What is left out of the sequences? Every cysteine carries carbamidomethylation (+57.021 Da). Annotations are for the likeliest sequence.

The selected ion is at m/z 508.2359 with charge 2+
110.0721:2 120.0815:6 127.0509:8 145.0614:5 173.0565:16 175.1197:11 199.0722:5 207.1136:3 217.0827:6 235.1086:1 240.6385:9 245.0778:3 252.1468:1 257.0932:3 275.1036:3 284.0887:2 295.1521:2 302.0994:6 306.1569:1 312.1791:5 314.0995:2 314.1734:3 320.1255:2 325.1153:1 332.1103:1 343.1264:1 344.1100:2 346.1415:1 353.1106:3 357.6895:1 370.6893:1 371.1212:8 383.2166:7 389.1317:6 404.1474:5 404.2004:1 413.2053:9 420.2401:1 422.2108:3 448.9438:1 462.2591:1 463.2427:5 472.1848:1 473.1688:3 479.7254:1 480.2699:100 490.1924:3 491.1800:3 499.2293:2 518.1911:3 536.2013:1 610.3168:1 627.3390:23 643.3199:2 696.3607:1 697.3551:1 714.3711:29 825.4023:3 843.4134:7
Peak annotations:
110.0721: Imm-H
120.0815: Imm-F
145.0614: a2
173.0565: b2
175.1197: y1
199.0722: int. ES-H2O
207.1136: int. SF-CO
217.0827: int. ES
235.1086: int. SF
240.6385: y4²⁺
245.0778: int. DE
284.0887: b3-H2O
295.1521: y2-NH3
302.0994: b3
306.1569: int. PAH
312.1791: y2
314.0995: int. DES-H2O
314.1734: y5²⁺
332.1103: int. DES
357.6895: y6²⁺
371.1212: b4-H2O
383.2166: y3
389.1317: b4
413.2053: y7-H2O²⁺
422.2108: y7²⁺
462.2591: y4-H2O
463.2427: y4-NH3
479.7254: y8²⁺
480.2699: y4
499.2293: parent-H2O²⁺
518.1911: b5-H2O
536.2013: b5
610.3168: y5-NH3
627.3390: y5
696.3607: y6-H2O
714.3711: y6
825.4023: y7-H2O
843.4134: y7
Proposed peptides:
1) GDESFPAHR (secure)
Mods: none; Elemental formula: C43H62N14O15; Monoisotopic mass: 1014.4519 Da; Intensity explained: 85%; Taxon: Homo sapiens; Order not shown by the fragments: none

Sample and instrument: Biological source: Homo sapiens. Ion dissociation was performed by HCD.